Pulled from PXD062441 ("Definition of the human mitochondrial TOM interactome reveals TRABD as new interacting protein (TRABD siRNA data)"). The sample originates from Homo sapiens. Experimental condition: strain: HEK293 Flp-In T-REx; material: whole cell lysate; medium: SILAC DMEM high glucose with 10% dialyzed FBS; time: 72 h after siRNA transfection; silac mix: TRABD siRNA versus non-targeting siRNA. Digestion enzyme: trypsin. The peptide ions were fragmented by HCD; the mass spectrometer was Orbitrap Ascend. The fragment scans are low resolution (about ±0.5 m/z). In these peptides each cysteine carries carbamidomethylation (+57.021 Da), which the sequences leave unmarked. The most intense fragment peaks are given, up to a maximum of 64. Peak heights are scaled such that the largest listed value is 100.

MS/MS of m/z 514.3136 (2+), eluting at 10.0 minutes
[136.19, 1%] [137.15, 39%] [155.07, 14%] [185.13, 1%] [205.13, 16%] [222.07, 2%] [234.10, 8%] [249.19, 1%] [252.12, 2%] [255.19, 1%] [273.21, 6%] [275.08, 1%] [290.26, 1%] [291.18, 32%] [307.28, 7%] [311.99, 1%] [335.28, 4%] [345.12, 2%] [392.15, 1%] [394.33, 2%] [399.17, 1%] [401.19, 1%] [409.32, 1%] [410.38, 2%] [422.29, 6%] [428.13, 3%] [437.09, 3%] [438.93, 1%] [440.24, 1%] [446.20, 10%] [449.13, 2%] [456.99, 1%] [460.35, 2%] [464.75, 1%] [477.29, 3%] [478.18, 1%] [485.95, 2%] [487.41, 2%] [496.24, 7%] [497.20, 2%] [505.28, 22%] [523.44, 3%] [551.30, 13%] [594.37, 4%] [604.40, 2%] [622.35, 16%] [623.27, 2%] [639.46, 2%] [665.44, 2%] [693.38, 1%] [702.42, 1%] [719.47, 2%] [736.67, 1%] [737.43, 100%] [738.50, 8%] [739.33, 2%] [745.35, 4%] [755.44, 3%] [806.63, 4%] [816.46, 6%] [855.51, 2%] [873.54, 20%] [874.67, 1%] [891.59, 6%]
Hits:
1. K(+8)EQELTK(+8)K(+8) (prob. 0.99)
PTMs: a heavy SILAC label on K1, a heavy SILAC label on K7 and a heavy SILAC label on K8 | Calculated monoisotopic mass: 1026.6136 Da | Error: -0.9 ppm | Share of listed intensity explained: 57% | Backbone bonds with an ion: 5 of 7 | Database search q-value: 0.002 | Protein: Golgin subfamily A member 4 (GOLGA4, Q13439) | Organism: Homo sapiens | Observed mass: 1026.613 Da | Order taken from the database: E2-Q3, L5-T6
Annotated peaks:
mz,ion
155.07,y1+ +K(+8)
291.18,y2+ +K(+8)
891.59,y7+
446.20,y7++
394.33,b3+ +K(+8)EQ
523.44,b4+ +E
737.43,b6+ +LT
873.54,b7+ +K(+8)
137.15,y1-H2O+
273.21,y2-H2O+
719.47,b6-H2O+
738.50,b6+ iso1
874.67,b7+ iso1